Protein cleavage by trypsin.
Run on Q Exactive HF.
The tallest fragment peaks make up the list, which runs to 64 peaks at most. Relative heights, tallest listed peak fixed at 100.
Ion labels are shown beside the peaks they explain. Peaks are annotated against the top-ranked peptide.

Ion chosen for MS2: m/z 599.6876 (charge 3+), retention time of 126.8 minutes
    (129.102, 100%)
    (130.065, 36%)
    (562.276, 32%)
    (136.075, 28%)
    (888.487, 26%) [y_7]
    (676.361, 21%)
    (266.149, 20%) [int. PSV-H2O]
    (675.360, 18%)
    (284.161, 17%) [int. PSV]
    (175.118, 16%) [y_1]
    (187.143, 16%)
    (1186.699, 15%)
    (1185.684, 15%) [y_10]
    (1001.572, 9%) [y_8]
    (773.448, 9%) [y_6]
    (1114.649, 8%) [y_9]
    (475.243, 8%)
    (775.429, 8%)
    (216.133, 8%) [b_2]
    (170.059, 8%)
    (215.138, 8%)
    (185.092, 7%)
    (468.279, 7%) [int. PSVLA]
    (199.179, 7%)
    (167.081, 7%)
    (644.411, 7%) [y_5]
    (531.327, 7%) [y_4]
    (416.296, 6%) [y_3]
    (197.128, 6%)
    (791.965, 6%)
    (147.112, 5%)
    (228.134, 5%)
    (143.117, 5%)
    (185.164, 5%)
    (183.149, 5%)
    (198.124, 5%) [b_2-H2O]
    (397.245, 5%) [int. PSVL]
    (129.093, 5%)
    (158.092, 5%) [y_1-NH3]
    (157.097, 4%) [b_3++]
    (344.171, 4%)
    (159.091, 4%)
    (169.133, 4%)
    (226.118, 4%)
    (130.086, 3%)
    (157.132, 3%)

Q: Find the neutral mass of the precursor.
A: First m/z − 1.00728, then × 3: 1796.041 Da.

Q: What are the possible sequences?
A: SKPSVLALIDELDKLR 98%

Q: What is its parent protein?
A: Glycine-rich protein (LOC100816406, I1JBS3), residues 59 to 74.

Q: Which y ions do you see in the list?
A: y1, y3, y4, y5, y6, y7, y8, y9 and y10.